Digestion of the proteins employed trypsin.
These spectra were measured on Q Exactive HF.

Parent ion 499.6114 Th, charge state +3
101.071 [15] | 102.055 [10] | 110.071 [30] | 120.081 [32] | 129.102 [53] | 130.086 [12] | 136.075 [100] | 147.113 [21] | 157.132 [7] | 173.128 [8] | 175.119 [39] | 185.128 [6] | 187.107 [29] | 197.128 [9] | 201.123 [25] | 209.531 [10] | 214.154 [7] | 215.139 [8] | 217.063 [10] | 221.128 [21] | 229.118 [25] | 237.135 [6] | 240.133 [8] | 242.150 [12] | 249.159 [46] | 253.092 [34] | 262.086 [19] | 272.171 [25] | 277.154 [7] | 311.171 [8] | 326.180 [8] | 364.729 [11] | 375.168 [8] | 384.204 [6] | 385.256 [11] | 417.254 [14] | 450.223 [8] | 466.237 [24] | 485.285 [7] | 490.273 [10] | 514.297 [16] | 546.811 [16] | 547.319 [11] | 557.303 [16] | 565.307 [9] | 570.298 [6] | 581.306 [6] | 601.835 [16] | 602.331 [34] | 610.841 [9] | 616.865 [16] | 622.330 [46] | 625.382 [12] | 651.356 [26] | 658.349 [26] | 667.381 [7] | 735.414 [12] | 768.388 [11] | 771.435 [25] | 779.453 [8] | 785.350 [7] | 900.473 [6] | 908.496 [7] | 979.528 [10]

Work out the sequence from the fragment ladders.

The precursor m/z of 499.6114 at charge 3+ translates to a neutral mass of 1495.812 Da.

y ions read from the C-terminal end; the starting point is water plus a proton (19.018):
y1 175.119: +156.101 = R
y2 272.171: +97.052 = P
y3 385.256: +113.085 = L/I
y4 514.297: +129.041 = E
y5 651.356: +137.059 = H
y6 779.453: +128.097 = K
y7 908.496: +129.043 = E
y8 979.528: +71.032 = A
From the end of the y ladder to the whole peptide (MH+): 517.29 = a stretch that the mass alone does not identify

Sequence with mass gaps: <517.29>AEKHELPR. I and L are not distinguished.

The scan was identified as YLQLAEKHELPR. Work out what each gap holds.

Gap 517.29 -> YLQL (517.290)
Whole peptide: calculated 1495.815 Da, measured 1495.812.

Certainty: almost certain
Peak annotations:
101.071  imm Q
102.055  imm E
110.071  imm H
136.075  imm Y
175.119  y_1
249.159  a_2
272.171  y_2
277.154  b_2
326.180  y_5²⁺
385.256  y_3
490.273  y_8²⁺
514.297  y_4
546.811  y_9²⁺
601.835  y_10-H2O²⁺
602.331  y_10-NH3²⁺
610.841  y_10²⁺
651.356  y_5
667.381  y_11²⁺
779.453  y_6
908.496  y_7
979.528  y_8
Probably mixed in: M[+15.9949]NLGVGAYR, 2+, precursor 498.75. Ions: b_2 262.086, b_3 375.168, y_4 466.237, y_5 565.307, y_6 622.330, y_7 735.414